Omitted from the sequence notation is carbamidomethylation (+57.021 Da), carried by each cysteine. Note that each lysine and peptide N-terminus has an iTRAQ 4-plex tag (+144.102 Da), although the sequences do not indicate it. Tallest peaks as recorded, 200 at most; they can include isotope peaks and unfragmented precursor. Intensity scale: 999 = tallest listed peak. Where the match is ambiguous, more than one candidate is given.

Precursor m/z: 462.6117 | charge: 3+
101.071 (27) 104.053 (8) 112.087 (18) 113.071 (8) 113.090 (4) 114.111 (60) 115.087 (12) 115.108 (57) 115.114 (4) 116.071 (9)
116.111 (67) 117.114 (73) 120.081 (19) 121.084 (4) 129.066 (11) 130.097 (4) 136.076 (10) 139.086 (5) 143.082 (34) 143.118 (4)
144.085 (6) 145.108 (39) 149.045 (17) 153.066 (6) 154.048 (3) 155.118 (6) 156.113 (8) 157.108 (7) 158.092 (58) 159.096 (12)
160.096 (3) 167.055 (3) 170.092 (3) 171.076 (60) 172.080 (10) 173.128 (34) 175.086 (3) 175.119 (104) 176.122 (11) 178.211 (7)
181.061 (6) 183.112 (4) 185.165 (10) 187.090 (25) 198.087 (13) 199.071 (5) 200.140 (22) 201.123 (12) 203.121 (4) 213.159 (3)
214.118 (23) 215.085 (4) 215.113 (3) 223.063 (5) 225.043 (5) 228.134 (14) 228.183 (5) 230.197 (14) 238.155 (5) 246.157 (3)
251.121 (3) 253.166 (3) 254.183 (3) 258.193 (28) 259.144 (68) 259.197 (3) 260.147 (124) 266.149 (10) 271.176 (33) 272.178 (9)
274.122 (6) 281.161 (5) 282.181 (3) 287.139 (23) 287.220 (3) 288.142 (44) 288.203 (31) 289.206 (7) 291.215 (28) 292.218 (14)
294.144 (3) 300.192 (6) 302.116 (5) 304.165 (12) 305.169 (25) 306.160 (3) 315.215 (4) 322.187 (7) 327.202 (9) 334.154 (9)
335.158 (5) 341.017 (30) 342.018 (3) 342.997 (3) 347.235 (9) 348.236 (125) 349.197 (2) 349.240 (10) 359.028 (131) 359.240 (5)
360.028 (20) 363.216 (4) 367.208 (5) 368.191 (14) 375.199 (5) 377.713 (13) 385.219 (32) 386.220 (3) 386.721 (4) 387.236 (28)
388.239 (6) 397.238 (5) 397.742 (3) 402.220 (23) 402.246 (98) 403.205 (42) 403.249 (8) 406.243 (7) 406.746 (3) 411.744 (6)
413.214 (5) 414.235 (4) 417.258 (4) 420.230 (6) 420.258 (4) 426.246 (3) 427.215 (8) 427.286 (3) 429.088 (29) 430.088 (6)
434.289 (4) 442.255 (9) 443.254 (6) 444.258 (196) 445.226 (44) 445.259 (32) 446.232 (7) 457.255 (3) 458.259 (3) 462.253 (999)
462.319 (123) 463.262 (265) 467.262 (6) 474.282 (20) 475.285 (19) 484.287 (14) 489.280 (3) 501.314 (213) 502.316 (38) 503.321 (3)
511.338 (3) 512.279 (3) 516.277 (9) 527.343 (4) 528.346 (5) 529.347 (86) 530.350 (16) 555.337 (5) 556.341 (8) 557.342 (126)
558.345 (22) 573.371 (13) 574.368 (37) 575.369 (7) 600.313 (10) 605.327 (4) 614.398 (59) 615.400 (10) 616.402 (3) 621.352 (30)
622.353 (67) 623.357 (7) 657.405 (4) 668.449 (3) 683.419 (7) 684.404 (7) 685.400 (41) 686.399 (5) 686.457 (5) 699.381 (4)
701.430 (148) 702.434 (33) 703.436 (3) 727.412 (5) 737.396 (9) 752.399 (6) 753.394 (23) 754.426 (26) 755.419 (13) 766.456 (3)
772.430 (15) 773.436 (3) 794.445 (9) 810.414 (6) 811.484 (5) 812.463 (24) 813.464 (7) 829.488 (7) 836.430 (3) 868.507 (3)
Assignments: 175.119 is y(1) +R, 288.203 is y(2) +L, 402.246 is y(3) +N, 501.314 is y(4) +V, 614.398 is y(5) +L, 701.430 is y(6) +S, 829.488 is y(7) +Q, 258.193 is b(1) +I, 387.236 is b(2) +E, 444.258 is b(3) +G, 557.342 is b(4) +L, 685.400 is b(5) +Q, 772.430 is b(6) +S, 157.108 is y(1)-H2O, 158.092 is y(1)-NH3, 271.176 is y(2)-NH3, 385.219 is y(3)-NH3, 484.287 is y(4)-NH3, 683.419 is y(6)-H2O, 684.404 is y(6)-NH3, 811.484 is y(7)-H2O, 812.463 is y(7)-NH3, 406.243 is y(7)-H2O++, 426.246 is b(3)-H2O, 754.426 is b(6)-H2O, 230.197 is a(1), 359.240 is a(2), 529.347 is a(4), 657.405 is a(5), 173.128 is int SL-CO, 183.112 is int SL-H2O, 185.165 is int LV-CO, 200.140 is int NL-CO, 201.123 is int SL, 213.159 is int LV, 214.118 is int VN, 228.134 is int NL, 282.181 is int SLV-H2O, 300.192 is int SLV, 327.202 is int LVN, 414.235 is int SLVN, 101.071 is imm Q, 112.087 is imm R-NH3, 145.108 is whole tag, 114.111 is reporter ion, 115.108 is reporter ion, 115.114 is reporter ion, 116.111 is reporter ion, 117.114 is reporter ion, 113.090 is imm R-NH3 isotope, 159.096 is y(1)-NH3 isotope, 176.122 is y(1) isotope, 259.197 is b(1) isotope, 272.178 is y(2)-NH3 isotope, 289.206 is y(2) isotope, 386.220 is y(3)-NH3 isotope, 388.239 is b(2) isotope, 403.249 is y(3) isotope, 406.746 is y(7)-H2O++ isotope, 445.259 is b(3) isotope, 502.316 is y(4) isotope, 503.321 is y(4) 2nd isotope, 530.350 is a(4) isotope, 558.345 is b(4) isotope, 615.400 is y(5) isotope, 616.402 is y(5) 2nd isotope, 686.399 is b(5) isotope, 702.434 is y(6) isotope, 703.436 is y(6) 2nd isotope, 773.436 is b(6) isotope, 813.464 is y(7)-NH3 isotope
Suggested sequence: IEGLQSLVNLR (confident)
Modified residues: only the fixed ones; Elemental formula: C58[13C]3H108N17[15N]O18; Monoisotopic mass: 1384.8160 Da; Mass error: -2.0 ppm; Share of listed intensity explained: 41%; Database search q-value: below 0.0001; From protein: Protein phosphatase 1 regulatory subunit 7 (Ppp1r7, Q3UM45); Position in protein: 246-256; Taxon: Mus musculus

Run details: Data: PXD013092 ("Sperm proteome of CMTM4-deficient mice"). Source organism: Mus musculus. Conditions of this sample: material: sperm; itraq mix: Cmtm4 knockout and wild type. Proteolysis: trypsin. Source instrument: Q Exactive.